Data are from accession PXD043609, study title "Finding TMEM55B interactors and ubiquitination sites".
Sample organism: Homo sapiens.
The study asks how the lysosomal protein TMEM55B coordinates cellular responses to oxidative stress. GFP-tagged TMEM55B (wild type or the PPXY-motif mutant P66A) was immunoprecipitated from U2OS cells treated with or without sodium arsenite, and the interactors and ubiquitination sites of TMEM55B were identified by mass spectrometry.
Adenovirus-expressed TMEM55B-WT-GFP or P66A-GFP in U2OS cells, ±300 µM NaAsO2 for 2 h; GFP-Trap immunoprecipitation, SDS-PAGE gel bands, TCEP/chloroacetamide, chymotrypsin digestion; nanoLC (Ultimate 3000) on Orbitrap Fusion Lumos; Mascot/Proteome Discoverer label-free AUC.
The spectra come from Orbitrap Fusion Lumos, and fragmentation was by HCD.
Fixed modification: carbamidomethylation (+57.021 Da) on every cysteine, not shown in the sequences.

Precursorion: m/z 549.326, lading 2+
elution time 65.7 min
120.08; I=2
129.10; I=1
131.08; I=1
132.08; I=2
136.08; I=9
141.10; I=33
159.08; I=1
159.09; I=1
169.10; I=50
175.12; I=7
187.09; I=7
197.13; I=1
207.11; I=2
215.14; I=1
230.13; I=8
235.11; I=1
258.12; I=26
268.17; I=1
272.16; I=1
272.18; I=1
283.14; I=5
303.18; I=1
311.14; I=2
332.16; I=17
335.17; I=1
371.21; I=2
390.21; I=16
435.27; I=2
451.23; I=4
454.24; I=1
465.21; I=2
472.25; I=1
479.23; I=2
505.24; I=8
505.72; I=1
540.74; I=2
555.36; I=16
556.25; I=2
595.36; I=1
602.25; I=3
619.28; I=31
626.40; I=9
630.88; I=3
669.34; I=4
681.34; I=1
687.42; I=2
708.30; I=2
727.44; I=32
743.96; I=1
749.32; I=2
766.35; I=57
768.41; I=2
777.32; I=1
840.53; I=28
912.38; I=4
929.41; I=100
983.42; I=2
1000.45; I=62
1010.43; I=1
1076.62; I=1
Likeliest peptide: AWITAPVALR
Estimated probability: 99%
Close rivals: -
Mods: none | Molecular formula: C52H84N14O12 | Monoisotopic mass: 1096.6393 Da | Matched intensity: 22% | Bonds covered: 5 of 9 | Species: Homo sapiens | Measured neutral mass: 1096.637 Da
Labelled peaks: 159.09 = imm W, 175.12 = y1, 230.13 = a2, 258.12 = b2, 268.17 = int APV, 371.21 = b3, 454.24 = b4-H2O, 472.25 = b4, 555.36 = y5, 626.40 = y6, 727.44 = y7, 840.53 = y8